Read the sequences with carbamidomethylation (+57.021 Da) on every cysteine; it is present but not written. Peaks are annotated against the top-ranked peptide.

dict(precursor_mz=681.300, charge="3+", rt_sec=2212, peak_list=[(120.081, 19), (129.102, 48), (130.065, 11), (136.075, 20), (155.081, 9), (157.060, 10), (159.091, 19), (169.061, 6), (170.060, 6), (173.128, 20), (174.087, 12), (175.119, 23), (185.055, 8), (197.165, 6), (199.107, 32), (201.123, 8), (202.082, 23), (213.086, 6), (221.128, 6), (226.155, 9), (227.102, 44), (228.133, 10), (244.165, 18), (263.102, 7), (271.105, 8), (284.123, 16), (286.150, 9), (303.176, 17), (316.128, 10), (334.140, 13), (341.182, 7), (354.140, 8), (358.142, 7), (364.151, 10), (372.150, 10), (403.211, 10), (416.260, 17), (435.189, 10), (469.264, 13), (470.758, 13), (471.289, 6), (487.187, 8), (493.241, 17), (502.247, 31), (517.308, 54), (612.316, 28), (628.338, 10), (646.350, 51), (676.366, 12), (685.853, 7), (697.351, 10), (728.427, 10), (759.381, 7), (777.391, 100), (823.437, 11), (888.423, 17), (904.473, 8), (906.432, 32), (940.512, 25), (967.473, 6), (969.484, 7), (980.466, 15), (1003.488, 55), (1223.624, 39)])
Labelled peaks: 136.08 = imm. Y, 159.09 = imm. W, 174.09 = a2, 175.12 = y1, 185.06 = b2-17, 199.11 = internal-PE-28, 202.08 = b2, 227.10 = internal-PE, 271.11 = b3-18, 286.15 = y2-17, 303.18 = y2, 316.13 = internal-WE, 358.14 = internal-PEM, 372.15 = b4-18, 416.26 = y3, 487.19 = internal-PEME, 493.24 = y8-18(2+), 502.25 = y8(2+), 517.31 = y4, 628.34 = y5-18, 646.35 = y5, 759.38 = y6-18, 777.39 = y6, 888.42 = y7-18, 906.43 = y7, 1003.49 = y8
Call: NSSTYWEGNPEMETLQR, probability 99%
Intensity explained: 57% | Bond coverage: 9 of 16 | Protein's organism: Homo sapiens | Residues whose order the peaks leave open: N1-S2, S3-N9

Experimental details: The material is from Homo sapiens. Proteolysis was carried out with trypsin. Fragmentation used: HCD.